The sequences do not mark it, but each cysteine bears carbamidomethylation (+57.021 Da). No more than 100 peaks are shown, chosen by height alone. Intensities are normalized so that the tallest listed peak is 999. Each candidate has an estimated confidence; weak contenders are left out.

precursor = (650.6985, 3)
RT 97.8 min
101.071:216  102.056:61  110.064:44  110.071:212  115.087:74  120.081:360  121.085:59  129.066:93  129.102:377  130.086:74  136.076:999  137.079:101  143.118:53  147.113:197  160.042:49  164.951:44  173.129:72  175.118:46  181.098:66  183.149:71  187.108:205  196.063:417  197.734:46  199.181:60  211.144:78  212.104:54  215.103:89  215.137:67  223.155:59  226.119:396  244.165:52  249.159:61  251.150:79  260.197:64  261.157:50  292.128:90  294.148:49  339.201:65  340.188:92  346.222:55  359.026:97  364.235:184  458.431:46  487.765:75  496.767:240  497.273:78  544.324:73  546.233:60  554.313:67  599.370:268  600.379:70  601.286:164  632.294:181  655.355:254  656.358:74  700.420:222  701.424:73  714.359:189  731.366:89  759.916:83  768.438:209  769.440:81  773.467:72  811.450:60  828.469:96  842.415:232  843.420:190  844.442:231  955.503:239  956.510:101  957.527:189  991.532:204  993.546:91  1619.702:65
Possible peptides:
  HLIYQIPQLLVNQENK (0.99)
Modifications: none
Monoisotopic mass: 1949.0734 Da
Mass error: +0.1 ppm
Matched intensity: 41%
Bonds covered: 10 of 15
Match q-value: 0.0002
Protein match: Midasin (Mdn1, A2ANY6)
Location: 2749-2764
Organism: Mus musculus
Measured neutral mass: 1949.074 Da
Residues the ladder does not order: H1-L2, Y4-Q5, P7-Q8, N12-E14
Fragment assignments: 101.071 (immonium Q); 102.056 (immonium E); 110.071 (immonium H); 129.102 (y1-H2O); 130.086 (y1-NH3); 136.076 (immonium Y); 137.079 (immonium Y iso1); 147.113 (y1); 223.155 (a2); 251.150 (b2); 261.157 (y2); 339.201 (internal QIP); 346.222 (b3-H2O); 364.235 (b3); 632.294 (y5); 655.355 (b5); 656.358 (b5 iso1); 731.366 (y6); 768.438 (b6); 769.440 (b6 iso1); 844.442 (y7); 957.527 (y8); 993.546 (b8)

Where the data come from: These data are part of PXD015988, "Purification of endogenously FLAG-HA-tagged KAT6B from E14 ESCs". The sample derives from Mus musculus. Experimental condition: strain: E14 embryonic stem cells; material: nuclear extract; genotype: endogenous N-terminal FLAG-HA-tagged Kat6b; treatment: FLAG affinity purification, bait KAT6B; extract: anti-FLAG pull-down eluate, in-gel trypsin digest. The digest was prepared with trypsin. Data were collected with HCD fragmentation on Orbitrap Fusion Lumos.